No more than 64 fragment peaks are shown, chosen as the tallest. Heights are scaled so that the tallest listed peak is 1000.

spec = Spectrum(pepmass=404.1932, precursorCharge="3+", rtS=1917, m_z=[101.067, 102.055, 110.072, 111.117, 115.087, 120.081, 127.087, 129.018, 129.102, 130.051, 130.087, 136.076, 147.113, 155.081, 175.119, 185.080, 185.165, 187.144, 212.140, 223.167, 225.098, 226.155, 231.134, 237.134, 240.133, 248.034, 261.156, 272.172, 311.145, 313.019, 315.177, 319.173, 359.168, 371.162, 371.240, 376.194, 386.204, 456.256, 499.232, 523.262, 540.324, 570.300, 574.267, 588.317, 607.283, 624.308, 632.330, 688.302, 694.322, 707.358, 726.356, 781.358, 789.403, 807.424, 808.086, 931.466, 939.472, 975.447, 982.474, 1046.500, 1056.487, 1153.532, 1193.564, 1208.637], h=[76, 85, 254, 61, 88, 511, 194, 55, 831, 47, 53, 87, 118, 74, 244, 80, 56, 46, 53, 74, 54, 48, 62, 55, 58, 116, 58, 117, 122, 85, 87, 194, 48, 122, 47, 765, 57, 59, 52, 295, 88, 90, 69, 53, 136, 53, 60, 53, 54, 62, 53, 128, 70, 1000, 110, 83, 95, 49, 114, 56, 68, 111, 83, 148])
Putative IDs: {"GPM(+15.99)KSGNFGGSR": "very strong, 99%"}
PTMs: oxidation on M3
Chemical formula: C49H79N17O17S
Calculated mass: 1209.5561 Da
Mass error: +1.4 ppm
Species: Mus musculus
Measured neutral mass: 1209.558 Da
Order not shown by the fragments: M3-K4, G10-S11
What each peak is: 120.08 = imm. F, 127.09 = a2, 155.08 = b2, 175.12 = y1, 319.17 = y3, 359.17 = y4-NH3, 376.19 = y4, 499.23 = b5-H2O, 523.26 = y5, 574.27 = b6, 624.31 = b7-CH4SO, 688.30 = b7, 694.32 = y7, 781.36 = y8, 1056.49 = y10, 1153.53 = y11

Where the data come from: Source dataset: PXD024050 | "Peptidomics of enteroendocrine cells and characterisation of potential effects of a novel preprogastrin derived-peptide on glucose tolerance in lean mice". The specimen is from Mus musculus. The peptides under study were measured in the absence of a protease digestion step. Data were collected on Q Exactive.